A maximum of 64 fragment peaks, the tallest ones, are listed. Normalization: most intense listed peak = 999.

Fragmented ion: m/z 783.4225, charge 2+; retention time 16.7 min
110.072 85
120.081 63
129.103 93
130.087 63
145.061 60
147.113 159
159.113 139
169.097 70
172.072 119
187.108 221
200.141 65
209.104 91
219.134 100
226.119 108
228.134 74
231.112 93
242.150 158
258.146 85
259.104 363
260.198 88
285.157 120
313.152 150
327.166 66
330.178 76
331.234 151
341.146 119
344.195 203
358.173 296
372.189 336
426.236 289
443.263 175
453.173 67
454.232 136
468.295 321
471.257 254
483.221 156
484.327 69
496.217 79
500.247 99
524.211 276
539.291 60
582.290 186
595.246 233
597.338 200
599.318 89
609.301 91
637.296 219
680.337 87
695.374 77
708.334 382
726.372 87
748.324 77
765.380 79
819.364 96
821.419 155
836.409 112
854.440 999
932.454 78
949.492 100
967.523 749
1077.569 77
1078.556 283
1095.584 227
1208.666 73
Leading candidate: VSGNLQLAGEEHALK
Confidence: 99%
Alternatives: none found
Calculated mass: 1564.8209 Da; Share of listed intensity explained: 67%; Cleavages seen: 10 of 14; Observed mass: 1564.830 Da
Peak annotations: 110.072: immonium H, 129.103: y1-H2O+, 130.087: y1-NH3+, 145.061: int. SG, 147.113: y1+, 159.113: a2+, 169.097: b2-H2O+, 172.072: int. GN, 187.108: b2+, 200.141: int. NL-CO, 209.104: int. HA, 226.119: b3-H2O+, 228.134: int. NL, 242.150: int. LQ, 259.104: int. SGN, 260.198: y2+, 285.157: int. GNL, 330.178: a4+, 331.234: y3+, 341.146: b4-NH3+, 358.173: b4+, 372.189: int. SGNL, 443.263: a5+, 453.173: int. GEEH, 454.232: b5-NH3+, 468.295: y4+, 471.257: b5+, 539.291: y10-H2O++, 582.290: b6-NH3+, 597.338: y5+, 599.318: b6+, 609.301: b12-H2O++, 695.374: b7-NH3+, 854.440: y8+, 967.523: y9+, 1077.569: y10-H2O+, 1078.556: y10-NH3+, 1095.584: y10+, 1208.666: y11+

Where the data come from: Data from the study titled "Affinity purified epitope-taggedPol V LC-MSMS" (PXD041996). Organism(s): Arabidopsis thaliana. Proteolytic enzyme: trypsin. Instrument: Q Exactive (fragmentation by HCD).